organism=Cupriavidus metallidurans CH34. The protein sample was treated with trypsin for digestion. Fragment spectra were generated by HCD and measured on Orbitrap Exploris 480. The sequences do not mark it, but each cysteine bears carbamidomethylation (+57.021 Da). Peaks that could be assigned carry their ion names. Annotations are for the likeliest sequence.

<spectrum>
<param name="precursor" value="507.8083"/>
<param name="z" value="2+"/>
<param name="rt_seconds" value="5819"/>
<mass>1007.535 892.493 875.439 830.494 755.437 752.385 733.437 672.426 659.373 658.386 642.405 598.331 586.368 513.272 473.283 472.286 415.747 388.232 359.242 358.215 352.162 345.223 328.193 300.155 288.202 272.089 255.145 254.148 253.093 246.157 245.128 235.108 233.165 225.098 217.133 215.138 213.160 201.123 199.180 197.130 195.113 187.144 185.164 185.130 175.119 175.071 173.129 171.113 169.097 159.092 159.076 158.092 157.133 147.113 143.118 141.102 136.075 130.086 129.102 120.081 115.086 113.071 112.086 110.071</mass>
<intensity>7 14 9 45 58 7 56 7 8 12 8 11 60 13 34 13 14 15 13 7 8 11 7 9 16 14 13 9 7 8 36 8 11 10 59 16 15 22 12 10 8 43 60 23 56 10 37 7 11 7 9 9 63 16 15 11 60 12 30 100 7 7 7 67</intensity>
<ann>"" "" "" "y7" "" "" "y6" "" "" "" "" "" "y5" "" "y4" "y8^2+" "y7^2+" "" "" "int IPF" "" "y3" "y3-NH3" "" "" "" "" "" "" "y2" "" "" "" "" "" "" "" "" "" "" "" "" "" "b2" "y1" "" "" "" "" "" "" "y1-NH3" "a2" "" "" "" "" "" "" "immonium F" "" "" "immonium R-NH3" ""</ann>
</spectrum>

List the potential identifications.
AIPFLQVAR, 99%

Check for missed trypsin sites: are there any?
It has none.